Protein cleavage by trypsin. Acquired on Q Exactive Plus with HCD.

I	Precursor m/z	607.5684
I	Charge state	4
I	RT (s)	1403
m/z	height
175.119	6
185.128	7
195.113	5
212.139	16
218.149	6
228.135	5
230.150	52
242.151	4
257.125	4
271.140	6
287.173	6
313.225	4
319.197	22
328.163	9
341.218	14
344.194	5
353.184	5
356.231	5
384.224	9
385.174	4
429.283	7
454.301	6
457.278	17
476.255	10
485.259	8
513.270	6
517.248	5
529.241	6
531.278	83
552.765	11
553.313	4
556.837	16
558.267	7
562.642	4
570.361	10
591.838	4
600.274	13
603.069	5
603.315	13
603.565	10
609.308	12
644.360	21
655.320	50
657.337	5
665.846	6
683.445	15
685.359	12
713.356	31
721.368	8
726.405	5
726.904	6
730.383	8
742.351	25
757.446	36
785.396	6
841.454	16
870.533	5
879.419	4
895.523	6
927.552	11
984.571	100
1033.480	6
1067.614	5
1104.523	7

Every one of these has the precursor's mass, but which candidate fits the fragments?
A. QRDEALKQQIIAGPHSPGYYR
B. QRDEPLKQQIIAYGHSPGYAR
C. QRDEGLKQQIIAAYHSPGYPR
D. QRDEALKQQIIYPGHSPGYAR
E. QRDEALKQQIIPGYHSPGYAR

QRDEALKQQIIAGPHSPGYYR, labeled A. The counts of b and y ions that match are 19 for A, 2 for B, 3 for C, 10 for D and 10 for E.

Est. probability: 99%
What each peak is: 175.119 is y1, 242.151 is internal IAG, 313.225 is internal ALK, 328.163 is y5^2+, 476.255 is b8-H2O^2+, 485.259 is b8^2+, 517.248 is y9^2+, 529.241 is b4, 552.765 is y10^2+, 558.267 is y4, 562.642 is b15^3+, 600.274 is b5, 603.069 is precursor-H2O^4+, 603.315 is precursor-NH3^4+, 603.565 is precursor-NH3^4+ isotope, 609.308 is y11^2+, 655.320 is y5, 657.337 is y12-NH3^2+, 665.846 is y12^2+, 685.359 is a6, 713.356 is b6, 721.368 is y13-NH3^2+, 726.405 is b13^2+, 726.904 is b13^2+ isotope, 742.351 is y6, 785.396 is y14-NH3^2+, 841.454 is b7, 879.419 is y7, 1033.480 is y9, 1104.523 is y10
Likely also present: TKGGIIIPDTAK (2+, m/z 607.36): 218.149 is y2, 230.150 is b2, 287.173 is b3, 319.197 is y3, 344.194 is b4, 457.278 is b5, 531.278 is y5, 570.361 is b6, 644.360 is y6, 683.445 is b7, 757.446 is y7, 870.533 is y8, 895.523 is b9, 927.552 is y9, 984.571 is y10, 1067.614 is b11